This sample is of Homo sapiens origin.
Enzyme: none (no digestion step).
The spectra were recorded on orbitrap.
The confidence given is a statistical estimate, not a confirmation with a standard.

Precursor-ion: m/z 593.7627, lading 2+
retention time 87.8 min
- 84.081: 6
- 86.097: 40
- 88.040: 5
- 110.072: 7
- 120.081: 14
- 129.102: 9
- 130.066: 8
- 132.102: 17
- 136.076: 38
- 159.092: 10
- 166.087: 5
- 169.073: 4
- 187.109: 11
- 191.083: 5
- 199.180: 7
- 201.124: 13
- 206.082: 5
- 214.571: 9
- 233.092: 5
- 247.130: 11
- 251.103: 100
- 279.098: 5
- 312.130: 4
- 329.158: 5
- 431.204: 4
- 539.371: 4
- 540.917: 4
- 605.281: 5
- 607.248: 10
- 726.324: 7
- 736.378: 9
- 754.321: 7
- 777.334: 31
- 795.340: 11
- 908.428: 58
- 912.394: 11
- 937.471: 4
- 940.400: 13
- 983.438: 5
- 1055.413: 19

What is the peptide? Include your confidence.
DYGDRFWDI
Conf.: 99%

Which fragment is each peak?
a2 = 251.103, y7 = 908.428, immonium L/I = 86.097, immonium Y = 136.076, y1 = 132.102, immonium F = 120.081, b7 = 940.400, y2 = 247.130, b5 = 607.248, immonium W = 159.092, y5 = 736.378, a6 = 726.324, b6 = 754.321, int DRFW = 605.281, b2 = 279.098, a1 = 88.040, int GDR = 329.158